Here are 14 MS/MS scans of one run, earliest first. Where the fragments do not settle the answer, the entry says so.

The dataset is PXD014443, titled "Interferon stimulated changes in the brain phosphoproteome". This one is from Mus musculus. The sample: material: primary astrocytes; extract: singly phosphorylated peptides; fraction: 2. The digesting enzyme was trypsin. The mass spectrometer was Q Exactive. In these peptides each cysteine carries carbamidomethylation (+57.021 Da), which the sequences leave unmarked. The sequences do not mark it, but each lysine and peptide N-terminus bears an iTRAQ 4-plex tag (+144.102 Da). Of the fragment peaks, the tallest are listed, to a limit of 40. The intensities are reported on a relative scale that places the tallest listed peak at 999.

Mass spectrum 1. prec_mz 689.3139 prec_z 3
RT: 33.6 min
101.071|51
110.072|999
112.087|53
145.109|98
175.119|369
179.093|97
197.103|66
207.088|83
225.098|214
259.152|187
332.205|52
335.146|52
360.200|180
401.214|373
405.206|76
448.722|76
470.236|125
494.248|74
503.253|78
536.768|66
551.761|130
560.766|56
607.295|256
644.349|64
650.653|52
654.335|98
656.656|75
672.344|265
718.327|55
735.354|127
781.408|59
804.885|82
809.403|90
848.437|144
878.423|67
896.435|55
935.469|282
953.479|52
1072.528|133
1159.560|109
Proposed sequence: NTPSQHSHSIQHS(ph)PER 99%
Marked peaks:
| m/z | ion |
|---|---|
| 101.07 | imm. Q |
| 110.07 | imm. H |
| 112.09 | imm. R-NH3 |
| 145.11 | tag ion |
| 175.12 | y1 |
| 197.10 | int(HS-CO) |
| 207.09 | int(HS-H2O) |
| 225.10 | int(HS) |
| 259.15 | b1 |
| 332.21 | a2 |
| 360.20 | b2 |
| 401.21 | y3 |
| 405.21 | b6^2 |
| 448.72 | b7^2 |
| 470.24 | y4-H3PO4 |
| 536.77 | y9-H3PO4^2 |
| 551.76 | b9-H2O^2 |
| 560.77 | b9^2 |
| 607.30 | y5-H3PO4 |
| 644.35 | a5 |
| 654.34 | b5-H2O |
| 656.66 | precursor-H3PO4^3 |
| 672.34 | b5 |
| 735.35 | y6-H3PO4 |
| 781.41 | a6 |
| 804.89 | y14-H3PO4^2 |
| 809.40 | b6 |
| 848.44 | y7-H3PO4 |
| 878.42 | b7-H2O |
| 896.44 | b7 |
| 935.47 | y8-H3PO4 |
| 1072.53 | y9-H3PO4 |
| 1159.56 | y10-H3PO4 |

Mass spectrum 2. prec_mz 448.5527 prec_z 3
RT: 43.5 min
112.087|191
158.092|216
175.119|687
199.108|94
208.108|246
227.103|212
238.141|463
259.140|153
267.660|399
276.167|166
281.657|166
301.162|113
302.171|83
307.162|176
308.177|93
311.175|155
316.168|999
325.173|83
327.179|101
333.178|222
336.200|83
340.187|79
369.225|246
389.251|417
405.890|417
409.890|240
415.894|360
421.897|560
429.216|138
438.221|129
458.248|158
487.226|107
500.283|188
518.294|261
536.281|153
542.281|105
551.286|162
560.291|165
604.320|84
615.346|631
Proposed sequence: SSRSS(ph)PELTR 95%
Marked peaks:
| m/z | ion |
|---|---|
| 112.09 | imm. R-NH3 |
| 158.09 | y1-NH3 |
| 175.12 | y1 |
| 199.11 | int(PE-CO) |
| 227.10 | int(PE) |
| 238.14 | b3^2 |
| 259.14 | y2-NH3 |
| 276.17 | y2 |
| 281.66 | b4^2 |
| 301.16 | b2-H2O |
| 308.18 | y5^2 |
| 316.17 | b5-H3PO4^2 |
| 340.19 | int(PEL) |
| 389.25 | y3 |
| 415.89 | precursor-H3PO4^3 |
| 429.22 | b7-H3PO4^2 |
| 458.25 | b3-NH3 |
| 500.28 | y4-H2O |
| 518.29 | y4 |
| 536.28 | b9-H3PO4^2 |
| 615.35 | y5 |

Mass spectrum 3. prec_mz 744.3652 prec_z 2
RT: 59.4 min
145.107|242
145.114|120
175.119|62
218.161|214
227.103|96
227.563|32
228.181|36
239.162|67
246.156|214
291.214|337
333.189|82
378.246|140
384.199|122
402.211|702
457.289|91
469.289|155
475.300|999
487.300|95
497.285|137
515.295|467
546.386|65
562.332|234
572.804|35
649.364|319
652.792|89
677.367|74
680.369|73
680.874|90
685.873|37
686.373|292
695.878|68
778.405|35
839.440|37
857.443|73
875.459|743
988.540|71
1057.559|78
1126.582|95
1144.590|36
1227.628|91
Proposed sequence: TSS(ph)LPESSPSK 99%
Marked peaks:
| m/z | ion |
|---|---|
| 218.16 | a1 |
| 227.10 | int(PE) |
| 246.16 | b1 |
| 291.21 | y1 |
| 333.19 | b2 |
| 378.25 | y2 |
| 402.21 | b3-H3PO4 |
| 457.29 | y3-H2O |
| 475.30 | y3 |
| 515.30 | b4-H3PO4 |
| 562.33 | y4 |
| 572.80 | y10-H3PO4^2 |
| 649.36 | y5 |
| 778.41 | y6 |
| 857.44 | y7-H2O |
| 875.46 | y7 |
| 988.54 | y8 |
| 1057.56 | y9-H3PO4 |
| 1144.59 | y10-H3PO4 |

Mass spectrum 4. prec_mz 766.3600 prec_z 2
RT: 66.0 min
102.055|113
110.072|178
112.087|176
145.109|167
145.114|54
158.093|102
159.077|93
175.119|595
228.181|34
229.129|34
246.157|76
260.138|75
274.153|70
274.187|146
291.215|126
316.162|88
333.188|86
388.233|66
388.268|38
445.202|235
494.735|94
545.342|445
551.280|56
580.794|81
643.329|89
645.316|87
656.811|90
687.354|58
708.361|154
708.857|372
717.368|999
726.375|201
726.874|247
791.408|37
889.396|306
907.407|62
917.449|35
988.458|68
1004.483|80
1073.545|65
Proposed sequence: ERSGS(ph)MDVISAR 70%; ERS(ph)GSMDVISAR 25%
Marked peaks, taking the likeliest candidate:
| m/z | ion |
|---|---|
| 102.06 | imm. E |
| 112.09 | imm. R-NH3 |
| 145.11 | tag ion |
| 158.09 | y1-NH3 |
| 159.08 | int(SA) |
| 175.12 | y1 |
| 229.13 | y2-NH3 |
| 246.16 | y2 |
| 274.15 | b1 |
| 316.16 | y3-NH3 |
| 333.19 | y3 |
| 445.20 | b7-H3PO4^2 |
| 494.74 | b8-H3PO4^2 |
| 545.34 | y5 |
| 551.28 | b9-H3PO4^2 |
| 580.79 | y11-H3PO4^2 |
| 643.33 | b5-H3PO4 |
| 717.37 | precursor-H3PO4^2 |
| 791.41 | y7 |
| 889.40 | b7-H3PO4 |
| 917.45 | y9-H3PO4 |
| 988.46 | b8-H3PO4 |
| 1004.48 | y10-H3PO4 |

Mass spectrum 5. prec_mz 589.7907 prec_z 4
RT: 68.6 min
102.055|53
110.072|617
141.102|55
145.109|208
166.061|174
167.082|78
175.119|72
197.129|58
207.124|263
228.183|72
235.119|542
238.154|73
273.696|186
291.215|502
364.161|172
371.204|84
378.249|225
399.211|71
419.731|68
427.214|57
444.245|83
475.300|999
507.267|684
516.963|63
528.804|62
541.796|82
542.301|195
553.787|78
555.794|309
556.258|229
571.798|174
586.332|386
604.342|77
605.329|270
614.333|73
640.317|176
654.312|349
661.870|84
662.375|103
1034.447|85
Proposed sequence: ANS(ph)KSEGS(ph)PVLPHEPSK 75%; ANSKS(ph)EGS(ph)PVLPHEPSK 20%
Marked peaks, taking the likeliest candidate:
| m/z | ion |
|---|---|
| 102.06 | imm. E |
| 110.07 | imm. H |
| 145.11 | tag ion |
| 197.13 | int(PV) |
| 207.12 | int(PH-CO) |
| 235.12 | int(PH) |
| 238.15 | y3^2 |
| 291.22 | y1 |
| 364.16 | int(PHE) |
| 371.20 | y5^2 |
| 378.25 | y2 |
| 399.21 | b3-H3PO4 |
| 419.73 | y6^2 |
| 444.25 | b6-H3PO4^2 |
| 475.30 | y3 |
| 556.26 | b8-H3PO4^2 |
| 586.33 | y4-H2O |
| 604.34 | y4 |
| 654.31 | b10-H3PO4^2 |

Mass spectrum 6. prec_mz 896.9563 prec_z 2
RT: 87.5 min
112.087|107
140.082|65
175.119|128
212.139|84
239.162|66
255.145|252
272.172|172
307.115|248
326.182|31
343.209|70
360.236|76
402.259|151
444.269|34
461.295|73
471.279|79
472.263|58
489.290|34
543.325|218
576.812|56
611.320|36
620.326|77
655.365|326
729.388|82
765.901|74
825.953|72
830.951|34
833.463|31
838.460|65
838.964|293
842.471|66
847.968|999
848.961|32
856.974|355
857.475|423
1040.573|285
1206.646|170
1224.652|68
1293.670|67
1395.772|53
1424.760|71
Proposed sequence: TRSPS(ph)PTLGESLAPR 75%; TRS(ph)PSPTLGESLAPR 25%
Marked peaks, taking the likeliest candidate:
| m/z | ion |
|---|---|
| 112.09 | imm. R-NH3 |
| 175.12 | y1 |
| 255.15 | y2-NH3 |
| 272.17 | y2 |
| 326.18 | y3-NH3 |
| 343.21 | y3 |
| 402.26 | b2 |
| 461.30 | a3 |
| 471.28 | b3-H2O |
| 472.26 | y9^2 |
| 489.29 | b3 |
| 543.33 | y5 |
| 576.81 | b10-H3PO4^2 |
| 620.33 | b11-H3PO4^2 |
| 655.37 | b5-H3PO4 |
| 729.39 | y7 |
| 842.47 | y8 |
| 847.97 | precursor-H3PO4^2 |
| 1040.57 | y10 |
| 1206.65 | y12-H3PO4 |
| 1293.67 | y13-H3PO4 |

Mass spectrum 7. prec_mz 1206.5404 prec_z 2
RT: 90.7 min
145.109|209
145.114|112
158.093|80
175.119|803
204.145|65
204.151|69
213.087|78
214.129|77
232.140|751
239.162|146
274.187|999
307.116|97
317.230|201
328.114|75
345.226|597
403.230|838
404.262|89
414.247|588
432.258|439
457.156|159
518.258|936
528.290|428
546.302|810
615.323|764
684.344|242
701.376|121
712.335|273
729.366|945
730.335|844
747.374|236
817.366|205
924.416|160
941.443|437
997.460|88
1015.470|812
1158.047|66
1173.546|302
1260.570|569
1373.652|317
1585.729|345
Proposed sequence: SLSNS(ph)NPDISGTPTSPDDEVR 98%
Marked peaks:
| m/z | ion |
|---|---|
| 145.11 | tag ion |
| 158.09 | y1-NH3 |
| 175.12 | y1 |
| 204.15 | a1 |
| 213.09 | int(PD) |
| 232.14 | b1 |
| 274.19 | y2 |
| 317.23 | a2 |
| 328.11 | int(PDD) |
| 345.23 | b2 |
| 403.23 | y3 |
| 404.26 | a3 |
| 414.25 | b3-H2O |
| 432.26 | b3 |
| 457.16 | int(PDDE) |
| 518.26 | y4 |
| 528.29 | b4-H2O |
| 546.30 | b4 |
| 615.32 | b5-H3PO4 |
| 729.37 | b6-H3PO4 |
| 730.34 | y6 |
| 817.37 | y7 |
| 941.44 | b8-H3PO4 |
| 997.46 | y9-H2O |
| 1015.47 | y9 |
| 1173.55 | y11 |
| 1260.57 | y12 |
| 1373.65 | y13 |
| 1585.73 | y15 |

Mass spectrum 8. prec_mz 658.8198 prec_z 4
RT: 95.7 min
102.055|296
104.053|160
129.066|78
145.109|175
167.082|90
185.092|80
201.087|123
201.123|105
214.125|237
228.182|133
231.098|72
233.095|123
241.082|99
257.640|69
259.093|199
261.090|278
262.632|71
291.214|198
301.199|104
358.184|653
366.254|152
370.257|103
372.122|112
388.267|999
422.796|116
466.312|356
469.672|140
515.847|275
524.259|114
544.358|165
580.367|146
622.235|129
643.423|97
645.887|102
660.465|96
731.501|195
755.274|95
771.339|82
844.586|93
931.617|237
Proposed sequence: SGS(ph)PSDNSGAEEMEVSLAKPK 95%
Marked peaks:
| m/z | ion |
|---|---|
| 102.06 | imm. E |
| 104.05 | imm. M |
| 129.07 | int(GA) |
| 145.11 | tag ion |
| 167.08 | int(PS-H2O) |
| 185.09 | int(PS) |
| 201.09 | int(AE) |
| 201.12 | int(SL) |
| 231.10 | int(EE-CO) |
| 233.10 | int(EM-CO) |
| 241.08 | int(EE-H2O) |
| 259.09 | int(EE) |
| 261.09 | int(EM) |
| 291.21 | y1 |
| 358.18 | b3-H3PO4 |
| 366.25 | y4^2 |
| 370.26 | y2-H2O |
| 388.27 | y2 |
| 422.80 | y5^2 |
| 466.31 | y6^2 |
| 515.85 | y7^2 |
| 544.36 | int(SLAK) |
| 580.37 | y8^2 |
| 622.24 | b5-H2O |
| 645.89 | y9^2 |
| 660.47 | y3 |
| 731.50 | y4 |
| 755.27 | b6 |
| 771.34 | b7-H3PO4 |
| 844.59 | y5 |
| 931.62 | y6 |

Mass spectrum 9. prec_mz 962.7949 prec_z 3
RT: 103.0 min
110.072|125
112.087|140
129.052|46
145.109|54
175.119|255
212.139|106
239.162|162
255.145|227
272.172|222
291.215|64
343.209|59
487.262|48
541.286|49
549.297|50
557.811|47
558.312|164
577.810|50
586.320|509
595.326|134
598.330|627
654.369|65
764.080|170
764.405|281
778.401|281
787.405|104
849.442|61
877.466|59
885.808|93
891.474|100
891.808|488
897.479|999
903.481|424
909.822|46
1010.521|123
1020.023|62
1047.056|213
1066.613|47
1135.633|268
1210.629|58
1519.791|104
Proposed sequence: AADRLPNLAS(ph)PSAEGPPRPS(ph)PGTAPR 85%; something unlisted 15%
Marked peaks:
| m/z | ion |
|---|---|
| 112.09 | imm. R-NH3 |
| 145.11 | tag ion |
| 175.12 | y1 |
| 255.15 | y2-NH3 |
| 272.17 | y2 |
| 343.21 | y3 |
| 541.29 | b4-NH3 |
| 557.81 | y11-H3PO4^2 |
| 558.31 | b4 |
| 586.32 | y12-H3PO4^2 |
| 598.33 | y6 |
| 654.37 | b5-NH3 |
| 764.41 | y8-H3PO4 |
| 778.40 | y16-H3PO4^2 |
| 1066.61 | b9 |
| 1135.63 | b10-H3PO4 |
| 1519.79 | b14-H3PO4 |

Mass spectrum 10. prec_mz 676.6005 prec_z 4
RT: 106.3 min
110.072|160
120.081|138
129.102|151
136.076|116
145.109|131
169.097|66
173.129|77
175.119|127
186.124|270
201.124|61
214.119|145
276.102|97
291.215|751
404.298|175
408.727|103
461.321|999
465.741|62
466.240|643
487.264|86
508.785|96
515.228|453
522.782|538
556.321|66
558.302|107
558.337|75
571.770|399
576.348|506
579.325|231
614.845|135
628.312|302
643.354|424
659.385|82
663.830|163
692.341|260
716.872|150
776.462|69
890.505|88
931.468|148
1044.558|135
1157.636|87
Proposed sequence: TKS(ph)NDDLLAGM(ox)AGGVNVTNGIK 55%; T(ph)KSNDDLLAGM(ox)AGGVNVTNGIK 35%
Marked peaks, taking the likeliest candidate:
| m/z | ion |
|---|---|
| 145.11 | tag ion |
| 173.13 | int(VT-CO) |
| 186.12 | int(VN-CO) |
| 201.12 | int(VT) |
| 214.12 | int(VN) |
| 276.10 | int(AGM(ox)) |
| 291.22 | y1 |
| 404.30 | y2 |
| 408.73 | b5-H3PO4^2 |
| 461.32 | y3 |
| 466.24 | b6-H3PO4^2 |
| 515.23 | b6^2 |
| 522.78 | b7-H3PO4^2 |
| 558.34 | y4-NH3 |
| 571.77 | b7^2 |
| 579.33 | b8-H3PO4^2 |
| 614.85 | b9-H3PO4^2 |
| 628.31 | b8^2 |
| 643.35 | b10-H3PO4^2 |
| 659.39 | y5-NH3 |
| 663.83 | b9^2 |
| 692.34 | b10^2 |
| 716.87 | b11-H3PO4^2 |
| 931.47 | b6-H3PO4 |
| 1044.56 | b7-H3PO4 |
| 1157.64 | b8-H3PO4 |

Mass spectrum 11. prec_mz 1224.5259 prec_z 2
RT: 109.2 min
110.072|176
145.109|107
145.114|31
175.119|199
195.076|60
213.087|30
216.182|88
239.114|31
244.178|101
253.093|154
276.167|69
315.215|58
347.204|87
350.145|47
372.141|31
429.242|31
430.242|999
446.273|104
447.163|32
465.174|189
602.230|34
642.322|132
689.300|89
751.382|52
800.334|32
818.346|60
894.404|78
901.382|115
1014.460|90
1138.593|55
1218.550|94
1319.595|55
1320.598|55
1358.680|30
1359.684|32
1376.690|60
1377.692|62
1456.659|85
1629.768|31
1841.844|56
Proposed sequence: VADPDHDHTGFLT(ph)EY(ph)VATR 99%
Marked peaks:
| m/z | ion |
|---|---|
| 110.07 | imm. H |
| 145.11 | tag ion |
| 175.12 | y1 |
| 213.09 | int(DP) |
| 216.18 | a1 |
| 239.11 | int(HT) |
| 244.18 | b1 |
| 253.09 | int(DH) |
| 276.17 | y2 |
| 315.22 | b2 |
| 347.20 | y3 |
| 350.15 | int(PDH) |
| 429.24 | y4-NH3 |
| 430.24 | b3 |
| 446.27 | y4 |
| 465.17 | int(DPDH) |
| 602.23 | int(PDHDH) |
| 642.32 | b5 |
| 689.30 | y5 |
| 800.33 | y6-H2O |
| 818.35 | y6 |
| 894.40 | b7 |
| 901.38 | y7-H3PO4 |
| 1014.46 | y8-H3PO4 |
| 1218.55 | y10-H3PO4 |
| 1319.60 | y11-H3PO4 |
| 1320.60 | y11-H3PO4 isotope |
| 1456.66 | y12-H3PO4 |

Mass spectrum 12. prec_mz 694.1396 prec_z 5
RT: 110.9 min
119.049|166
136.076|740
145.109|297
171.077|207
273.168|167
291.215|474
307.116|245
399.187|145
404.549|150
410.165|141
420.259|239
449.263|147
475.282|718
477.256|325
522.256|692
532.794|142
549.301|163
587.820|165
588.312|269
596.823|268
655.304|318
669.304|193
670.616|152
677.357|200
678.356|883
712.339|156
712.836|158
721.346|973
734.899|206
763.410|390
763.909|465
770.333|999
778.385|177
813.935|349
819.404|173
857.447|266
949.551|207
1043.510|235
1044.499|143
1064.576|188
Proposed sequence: QGFPDRES(ph)PVSDLTSTGLYQDKQEEK 99%
Marked peaks:
| m/z | ion |
|---|---|
| 136.08 | imm. Y |
| 145.11 | tag ion |
| 273.17 | b1 |
| 291.22 | y1 |
| 399.19 | int(PVSD) |
| 420.26 | y2 |
| 449.26 | a3 |
| 475.28 | y5^2 |
| 477.26 | b3 |
| 522.26 | b8-H3PO4^2 |
| 532.79 | y6^2 |
| 549.30 | y3 |
| 587.82 | y7-H2O^2 |
| 588.31 | y7-NH3^2 |
| 596.82 | y7^2 |
| 669.30 | b10^2 |
| 677.36 | y4 |
| 678.36 | y8^2 |
| 721.35 | b12-H3PO4^2 |
| 734.90 | y9^2 |
| 763.41 | y10^2 |
| 763.91 | y10^2 isotope |
| 770.33 | b12^2 |
| 813.94 | y11^2 |
| 857.45 | y12^2 |
| 949.55 | y5 |
| 1043.51 | b8-H3PO4 |
| 1064.58 | y6 |

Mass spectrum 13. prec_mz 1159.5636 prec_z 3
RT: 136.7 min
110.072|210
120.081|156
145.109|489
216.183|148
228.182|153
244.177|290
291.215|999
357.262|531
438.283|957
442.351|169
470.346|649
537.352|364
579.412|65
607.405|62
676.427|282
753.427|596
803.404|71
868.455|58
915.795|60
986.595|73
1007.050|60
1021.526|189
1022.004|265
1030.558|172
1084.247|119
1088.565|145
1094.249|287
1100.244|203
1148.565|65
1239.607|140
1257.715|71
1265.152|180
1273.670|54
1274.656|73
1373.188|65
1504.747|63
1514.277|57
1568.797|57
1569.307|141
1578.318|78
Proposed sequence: VLLHS(ph)PGRPSS(ph)PRFSSLDLEEDSEVFK 50%; VLLHS(ph)PGRPSSPRFS(ph)SLDLEEDSEVFK 20%; VLLHS(ph)PGRPSSPRFSS(ph)LDLEEDSEVFK 20%; VLLHS(ph)PGRPS(ph)SPRFSSLDLEEDSEVFK 5%
Marked peaks, taking the likeliest candidate:
| m/z | ion |
|---|---|
| 110.07 | imm. H |
| 120.08 | imm. F |
| 145.11 | tag ion |
| 216.18 | a1 |
| 244.18 | b1 |
| 291.22 | y1 |
| 357.26 | b2 |
| 438.28 | y2 |
| 442.35 | a3 |
| 470.35 | b3 |
| 537.35 | y3 |
| 579.41 | a4 |
| 607.41 | b4 |
| 676.43 | b5-H3PO4 |
| 753.43 | y5 |
| 868.46 | y6 |
| 986.60 | b8-H3PO4 |

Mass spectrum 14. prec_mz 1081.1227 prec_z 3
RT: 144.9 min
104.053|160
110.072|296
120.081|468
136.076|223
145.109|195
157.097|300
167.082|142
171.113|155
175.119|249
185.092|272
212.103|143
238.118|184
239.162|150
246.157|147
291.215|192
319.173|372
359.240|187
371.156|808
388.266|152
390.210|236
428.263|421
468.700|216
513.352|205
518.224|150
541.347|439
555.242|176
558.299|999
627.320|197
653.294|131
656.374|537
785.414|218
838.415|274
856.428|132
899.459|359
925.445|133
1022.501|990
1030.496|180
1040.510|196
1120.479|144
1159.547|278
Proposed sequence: TIS(ph)IDENMEPSPTGDFYPSPNS(ph)PAAGSR 90%; TIS(ph)IDENMEPSPTGDFYPS(ph)PNSPAAGSR 5%
Marked peaks, taking the likeliest candidate:
| m/z | ion |
|---|---|
| 104.05 | imm. M |
| 120.08 | imm. F |
| 136.08 | imm. Y |
| 145.11 | tag ion |
| 157.10 | int(PS-CO) |
| 167.08 | int(PS-H2O) |
| 175.12 | y1 |
| 185.09 | int(PS) |
| 212.10 | int(PN) |
| 246.16 | b1 |
| 319.17 | y3 |
| 359.24 | b2 |
| 371.16 | int(PTGD) |
| 390.21 | y4 |
| 428.26 | b3-H3PO4 |
| 468.70 | y9^2 |
| 518.22 | int(PTGDF) |
| 541.35 | b4-H3PO4 |
| 555.24 | int(PSPTGD) |
| 558.30 | y6 |
| 627.32 | y7-H3PO4 |
| 656.37 | b5-H3PO4 |
| 785.41 | b6-H3PO4 |
| 838.42 | y9-H3PO4 |
| 899.46 | b7-H3PO4 |
| 925.45 | y10-H3PO4 |
| 1022.50 | y11-H3PO4 |
| 1030.50 | b8-H3PO4 |
| 1120.48 | y11 |
| 1159.55 | b9-H3PO4 |